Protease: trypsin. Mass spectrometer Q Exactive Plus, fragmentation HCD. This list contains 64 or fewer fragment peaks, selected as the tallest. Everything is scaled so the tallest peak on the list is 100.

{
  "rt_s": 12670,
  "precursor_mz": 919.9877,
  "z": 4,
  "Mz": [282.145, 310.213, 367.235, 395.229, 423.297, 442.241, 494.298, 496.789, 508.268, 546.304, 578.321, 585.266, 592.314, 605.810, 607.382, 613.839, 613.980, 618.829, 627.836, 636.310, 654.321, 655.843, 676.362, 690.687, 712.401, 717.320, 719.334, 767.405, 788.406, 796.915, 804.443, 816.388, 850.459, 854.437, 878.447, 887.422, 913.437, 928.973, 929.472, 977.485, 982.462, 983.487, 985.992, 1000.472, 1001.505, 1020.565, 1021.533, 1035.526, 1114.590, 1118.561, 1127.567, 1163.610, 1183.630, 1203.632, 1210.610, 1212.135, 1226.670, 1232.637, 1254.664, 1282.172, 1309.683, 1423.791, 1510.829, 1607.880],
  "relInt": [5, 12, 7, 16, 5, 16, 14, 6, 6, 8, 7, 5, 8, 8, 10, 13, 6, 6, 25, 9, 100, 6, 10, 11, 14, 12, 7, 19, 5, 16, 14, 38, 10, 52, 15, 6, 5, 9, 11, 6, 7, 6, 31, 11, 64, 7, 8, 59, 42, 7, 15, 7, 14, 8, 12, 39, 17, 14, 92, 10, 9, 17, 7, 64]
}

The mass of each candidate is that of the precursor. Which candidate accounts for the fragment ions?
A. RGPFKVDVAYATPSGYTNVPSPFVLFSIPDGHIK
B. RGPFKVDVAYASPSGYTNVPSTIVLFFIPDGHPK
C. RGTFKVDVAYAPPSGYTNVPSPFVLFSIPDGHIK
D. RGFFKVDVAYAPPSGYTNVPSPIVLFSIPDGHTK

D, i.e. RGFFKVDVAYAPPSGYTNVPSPIVLFSIPDGHTK.

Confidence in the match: 99%
Peaks accounted for: y_4 (442.241) | y_6 (654.321) | y_7 (767.405) | y_8 (854.437) | y_9 (1001.505) | y_10 (1114.590) | y_13 (1423.791) | y_13²⁺ (712.401) | y_14 (1510.829) | y_15 (1607.880) | y_15²⁺ (804.443) | y_22²⁺ (1163.610) | y_23²⁺ (1212.135) | b_4 (508.268) | b_7 (850.459) | b_9 (1020.565) | b_10 (1183.630) | b_10²⁺ (592.314) | b_11 (1254.664) | b_11²⁺ (627.836) | b_12²⁺ (676.362) | b_15²⁺ (796.915) | b_16²⁺ (878.447) | b_17²⁺ (928.973) | b_18²⁺ (985.992) | b_19²⁺ (1035.526) | b_19³⁺ (690.687) | b_21²⁺ (1127.567) | b_23²⁺ (1232.637) | b_24²⁺ (1282.172) | y_6-H2O (636.310) | y_9-H2O (983.487) | y_23-NH3²⁺ (1203.632) | b_11-H2O²⁺ (618.829) | b_15-NH3²⁺ (788.406) | b_18-NH3²⁺ (977.485) | b_21-H2O²⁺ (1118.561) | a_11 (1226.670) | internal-PPS (282.145) | internal-PIV (310.213) | internal-PSPI (395.229) | internal-PIVL (423.297) | internal-PSPIV (494.298) | internal-PSPIVL (607.382) | b_17²⁺ 13C (929.472)